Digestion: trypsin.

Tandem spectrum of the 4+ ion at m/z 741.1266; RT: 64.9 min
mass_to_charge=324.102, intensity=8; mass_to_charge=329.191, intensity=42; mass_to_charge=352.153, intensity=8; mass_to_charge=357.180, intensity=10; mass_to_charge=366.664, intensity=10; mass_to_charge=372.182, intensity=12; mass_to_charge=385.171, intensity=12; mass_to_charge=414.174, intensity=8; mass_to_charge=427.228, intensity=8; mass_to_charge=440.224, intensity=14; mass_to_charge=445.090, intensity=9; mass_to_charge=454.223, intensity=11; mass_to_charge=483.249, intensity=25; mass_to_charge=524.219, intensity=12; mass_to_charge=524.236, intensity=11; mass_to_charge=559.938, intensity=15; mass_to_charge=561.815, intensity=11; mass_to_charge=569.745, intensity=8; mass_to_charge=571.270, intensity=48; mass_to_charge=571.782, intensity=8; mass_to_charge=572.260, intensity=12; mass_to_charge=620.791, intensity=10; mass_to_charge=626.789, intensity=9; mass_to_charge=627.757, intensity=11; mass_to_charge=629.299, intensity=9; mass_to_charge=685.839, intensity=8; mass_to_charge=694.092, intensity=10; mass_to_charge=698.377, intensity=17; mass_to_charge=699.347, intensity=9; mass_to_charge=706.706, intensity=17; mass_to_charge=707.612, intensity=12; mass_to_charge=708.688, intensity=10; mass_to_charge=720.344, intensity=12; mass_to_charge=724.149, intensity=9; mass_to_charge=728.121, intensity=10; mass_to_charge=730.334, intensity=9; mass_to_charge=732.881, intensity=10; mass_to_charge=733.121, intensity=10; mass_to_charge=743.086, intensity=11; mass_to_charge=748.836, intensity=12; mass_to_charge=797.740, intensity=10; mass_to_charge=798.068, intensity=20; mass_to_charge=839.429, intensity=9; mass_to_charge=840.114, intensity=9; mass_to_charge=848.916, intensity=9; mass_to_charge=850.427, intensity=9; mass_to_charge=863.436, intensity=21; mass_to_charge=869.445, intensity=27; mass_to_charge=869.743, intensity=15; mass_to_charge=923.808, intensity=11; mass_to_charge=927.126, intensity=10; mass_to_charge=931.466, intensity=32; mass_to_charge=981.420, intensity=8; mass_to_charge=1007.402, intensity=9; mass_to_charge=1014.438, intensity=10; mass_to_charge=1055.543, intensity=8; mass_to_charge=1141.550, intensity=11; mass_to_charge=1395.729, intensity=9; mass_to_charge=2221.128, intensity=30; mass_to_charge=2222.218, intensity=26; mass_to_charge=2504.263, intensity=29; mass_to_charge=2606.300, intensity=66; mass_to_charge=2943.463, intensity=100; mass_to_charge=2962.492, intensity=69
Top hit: (cam)-LWTNGPIADKLQQGLQPVVDHATC(cam)SR
Estimated confidence: 0.35
Peak annotations:
1141.550 y10
571.270 y10++
720.344 y13++
2504.263 y23
629.299 b5
839.429 b7
626.789 y11-NH3++
440.224 b3-H2O
329.191 a2